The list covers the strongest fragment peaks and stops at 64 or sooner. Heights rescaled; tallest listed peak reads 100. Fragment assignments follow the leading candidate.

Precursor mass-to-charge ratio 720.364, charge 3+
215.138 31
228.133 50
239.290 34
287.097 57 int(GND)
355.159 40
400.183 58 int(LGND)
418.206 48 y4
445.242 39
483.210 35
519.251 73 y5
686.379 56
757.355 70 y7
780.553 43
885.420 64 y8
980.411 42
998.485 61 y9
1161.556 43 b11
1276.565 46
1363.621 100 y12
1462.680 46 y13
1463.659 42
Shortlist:
- ALGNDIIVSDYLQTHTAGDR - 90%
Modified residues: none; Chemical formula: C92H147N27O33; Calculated mass: 2158.0655 Da; Cleavages seen: 7 of 19; Observed mass: 2158.070 Da; Peptide ends: one end was not made by the enzyme

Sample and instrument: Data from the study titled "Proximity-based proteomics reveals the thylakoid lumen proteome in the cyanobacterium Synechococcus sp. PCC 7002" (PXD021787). Species in the dataset: Synechococcus sp. and Picosynechococcus sp. PCC 7002. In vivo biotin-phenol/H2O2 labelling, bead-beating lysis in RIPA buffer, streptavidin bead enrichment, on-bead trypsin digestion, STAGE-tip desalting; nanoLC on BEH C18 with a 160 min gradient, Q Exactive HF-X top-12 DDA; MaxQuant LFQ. Experimental condition: strain: PCC 7002; material: cells; medium: A+ medium, 37 °C, continuous light; treatment: biotin-phenol 2.5 mM 30 min then H2O2 10 mM 1 min (APEX2 labelling); extract: streptavidin enrichment of biotinylated proteins, on-bead trypsin digest. The sample was digested using trypsin. Instrument of acquisition: Q Exactive HF-X. These are deconvoluted peaks, so an ion of higher charge, the precursor included, can appear at its 1+ m/z.